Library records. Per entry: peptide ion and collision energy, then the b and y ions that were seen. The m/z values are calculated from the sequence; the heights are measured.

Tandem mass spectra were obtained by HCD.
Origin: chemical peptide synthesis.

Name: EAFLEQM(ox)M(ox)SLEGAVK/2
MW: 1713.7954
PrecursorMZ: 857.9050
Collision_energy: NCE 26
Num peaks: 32
147.113 29 y1
201.087 31 b2
246.181 30 y2
317.218 11 y3
348.155 73 b3
374.240 53 y4
461.239 22 b4
499.238 6 y9^2
503.282 37 y5
563.268 25 y10^2
590.282 18 b5
616.366 14 y6
627.789 16 y11^2
684.331 63 y12^2
703.398 31 y7
718.341 10 b6
757.865 78 y13^2
793.384 4 y14^2
850.434 39 y8
865.376 8 b7
997.469 58 y9
1012.411 5 b8
1099.443 3 b9
1125.528 78 y10
1212.527 6 b10
1254.570 100 y11
1341.570 7 b11
1367.655 28 y12
1398.592 3 b12
1469.629 7 b13
1514.723 5 y13
1568.697 5 b14

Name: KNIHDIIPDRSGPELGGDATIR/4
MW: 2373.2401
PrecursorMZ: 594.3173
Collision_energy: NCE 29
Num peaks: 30
175.119 5 y1
288.203 2 y2
304.661 15 b5^2
356.229 1 b3
361.203 22 b6^2
389.251 5 y3
401.725 2 y8^2
417.745 14 b7^2
460.288 11 y4
493.288 2 b4
514.262 4 y15^3
524.943 2 b14^3
575.315 4 y5
608.315 13 b5
632.336 7 y6
664.849 4 y13^2
673.862 1 b12^2
689.358 22 y7
721.399 19 b6
722.389 8 b13^2
749.389 2 y21^3
770.889 100 y15^2
786.910 25 b14^2
802.442 3 y8
827.431 10 y16^2
834.483 4 b7
843.452 3 b15^2
871.963 1 b16^2
883.973 2 y17^2
941.487 2 y18^2

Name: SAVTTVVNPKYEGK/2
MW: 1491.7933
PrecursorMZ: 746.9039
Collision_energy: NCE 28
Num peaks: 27
147.113 5 y1
159.076 19 b2
204.134 28 y2
258.145 32 b3
333.177 9 y3
359.193 25 b4
460.240 11 b5
467.753 1 y8^2
496.240 13 y4
517.287 5 y9^2
559.309 17 b6
567.811 16 y10^2
618.335 69 y11^2
624.335 2 y5
658.377 9 b7
667.869 40 y12^2
703.388 8 y13^2
721.388 54 y6
772.420 2 b8
835.431 59 y7
934.499 100 y8
1033.568 47 y9
1134.615 47 y10
1160.631 4 b11
1235.663 53 y11
1289.674 14 b12
1346.695 2 b13

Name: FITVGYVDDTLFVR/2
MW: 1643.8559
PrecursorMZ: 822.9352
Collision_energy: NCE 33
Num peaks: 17
175.119 11 y1
261.160 38 b2
274.187 5 y2
362.207 28 b3
421.256 6 y3
461.276 1 b4
518.297 2 b5
534.340 3 y4
564.290 1 y9^2
635.388 23 y5
750.414 19 y6
865.441 33 y7
964.510 39 y8
1127.573 25 y9
1184.595 100 y10
1283.663 24 y11
1384.711 34 y12

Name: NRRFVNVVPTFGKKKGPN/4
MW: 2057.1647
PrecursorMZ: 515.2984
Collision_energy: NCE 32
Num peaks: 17
133.061 20 y1
230.114 7 y2
364.724 20 y7^2
394.220 13 b6^2
415.230 13 y4
438.259 20 y8^2
443.754 60 b7^2
444.251 20 b11^3
493.288 100 b8^2
537.309 33 y10^2
543.325 27 y5
592.338 87 b10^2
610.360 13 b16^3
665.873 13 b11^2
694.383 27 b12^2
728.441 27 y7
875.510 13 y8

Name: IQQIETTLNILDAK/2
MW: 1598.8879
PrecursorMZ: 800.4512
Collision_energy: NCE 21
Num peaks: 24
147.113 5 y1
218.150 15 y2
242.150 100 b2
333.177 40 y3
370.208 85 b3
446.261 25 y4
483.293 45 b4
559.345 10 y5
612.335 25 b5
673.388 35 y6
679.880 70 y12^2
713.383 10 b6
743.909 30 y13^2
786.472 20 y7
814.430 5 b7
887.520 30 y8
927.515 10 b8
988.567 55 y9
1117.610 90 y10
1154.642 15 b10
1230.694 60 y11
1267.726 15 b11
1358.753 85 y12
1382.753 5 b12

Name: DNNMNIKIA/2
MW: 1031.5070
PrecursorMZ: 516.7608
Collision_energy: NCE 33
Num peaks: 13
203.139 63 y2
230.077 100 b2
331.234 84 y3
344.120 47 b3
402.226 2 y7^2
444.318 17 y4
475.161 14 b4
558.361 26 y5
589.203 16 b5
689.401 14 y6
702.288 31 b6
803.444 16 y7
943.467 3 b8

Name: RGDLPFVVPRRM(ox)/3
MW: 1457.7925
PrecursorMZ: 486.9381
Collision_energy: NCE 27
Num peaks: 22
166.053 5 y1
270.150 30 b5^2
288.158 11 y4^2
322.154 3 y2
329.157 65 b3
337.692 5 y5^2
343.685 8 b6^2
387.226 6 y6^2
393.219 23 b7^2
442.241 57 b4
442.753 4 b8^2
509.287 11 y8^2
565.829 100 y9^2
569.330 8 b10^2
575.308 17 y4
623.342 4 y10^2
647.381 6 b11^2
651.853 25 y11^2
674.377 4 y5
686.362 90 b6
785.430 63 b7
884.499 10 b8